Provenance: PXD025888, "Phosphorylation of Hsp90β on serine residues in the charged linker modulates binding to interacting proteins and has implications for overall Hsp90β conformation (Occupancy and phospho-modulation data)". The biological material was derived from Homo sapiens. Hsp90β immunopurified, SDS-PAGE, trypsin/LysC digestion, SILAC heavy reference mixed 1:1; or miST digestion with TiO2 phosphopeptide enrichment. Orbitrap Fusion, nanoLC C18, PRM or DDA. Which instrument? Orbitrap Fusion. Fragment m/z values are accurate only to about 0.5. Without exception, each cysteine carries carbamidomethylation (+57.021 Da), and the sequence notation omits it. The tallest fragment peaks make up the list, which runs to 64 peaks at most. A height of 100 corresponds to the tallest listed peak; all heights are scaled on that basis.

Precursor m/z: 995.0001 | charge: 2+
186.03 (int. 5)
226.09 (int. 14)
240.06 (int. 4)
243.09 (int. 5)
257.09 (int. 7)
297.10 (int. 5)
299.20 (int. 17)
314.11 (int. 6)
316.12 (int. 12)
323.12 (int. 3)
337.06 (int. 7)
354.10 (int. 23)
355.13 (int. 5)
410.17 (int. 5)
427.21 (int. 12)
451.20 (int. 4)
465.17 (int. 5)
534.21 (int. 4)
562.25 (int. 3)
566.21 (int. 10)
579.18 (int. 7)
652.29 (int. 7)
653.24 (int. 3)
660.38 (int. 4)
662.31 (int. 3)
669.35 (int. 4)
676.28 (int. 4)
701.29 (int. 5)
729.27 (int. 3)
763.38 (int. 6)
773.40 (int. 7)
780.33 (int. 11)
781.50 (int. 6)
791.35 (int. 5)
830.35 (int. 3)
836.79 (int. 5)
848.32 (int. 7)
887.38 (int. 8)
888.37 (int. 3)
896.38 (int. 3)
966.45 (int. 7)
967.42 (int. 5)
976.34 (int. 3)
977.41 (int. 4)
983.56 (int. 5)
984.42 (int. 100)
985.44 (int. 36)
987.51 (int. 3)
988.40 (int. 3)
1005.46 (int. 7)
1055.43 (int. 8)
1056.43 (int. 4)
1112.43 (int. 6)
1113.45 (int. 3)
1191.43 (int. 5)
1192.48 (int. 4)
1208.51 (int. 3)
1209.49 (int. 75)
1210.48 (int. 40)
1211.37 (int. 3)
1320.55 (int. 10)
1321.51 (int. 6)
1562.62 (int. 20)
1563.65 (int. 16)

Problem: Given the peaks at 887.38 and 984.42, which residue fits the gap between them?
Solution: That is a gap of 97.04, so it matches proline (P) (residue mass 97.05).

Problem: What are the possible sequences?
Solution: IGQQPQQPGAPPQQDYTK(+8.01)
Estimated probability: 99%

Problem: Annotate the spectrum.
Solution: 984.42 y8, 1209.49 y11, 1210.48 y11 isotope, 985.44 y8 isotope, 1562.62 y14, 299.20 b3, 1563.65 y14 isotope, 427.21 b4, 780.33 b7, 1320.55 y12-17, 887.38 y7, 1055.43 y9, 966.45 y8-18, 652.29 b6, 1005.46 b10, 781.50 b7 isotope, 763.38 b7-17, 1112.43 y10, 1321.51 y12-17 isotope, 410.17 b4-17, 669.35 y12^2, 977.41 a10, 534.21 y4, 1056.43 y9 isotope, 662.31 y5, 988.40 b10-17, 1113.45 y10 isotope, 888.37 y7 isotope, 987.51 b10-18, 653.24 b6 isotope

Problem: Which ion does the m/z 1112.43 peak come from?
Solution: Assignment for m/z 1112.43: y10, i.e. the last 10 residues (GAPPQQDYTK), charge 1+.

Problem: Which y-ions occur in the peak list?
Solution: y4, y5, y7, y8, y9, y10, y11, y12 and y14.

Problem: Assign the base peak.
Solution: The peak at m/z 984.42 is assigned to y8, which represents the last 8 residues (PPQQDYTK), charge 1+.

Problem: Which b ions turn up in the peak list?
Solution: b3, b4, b6, b7 and b10.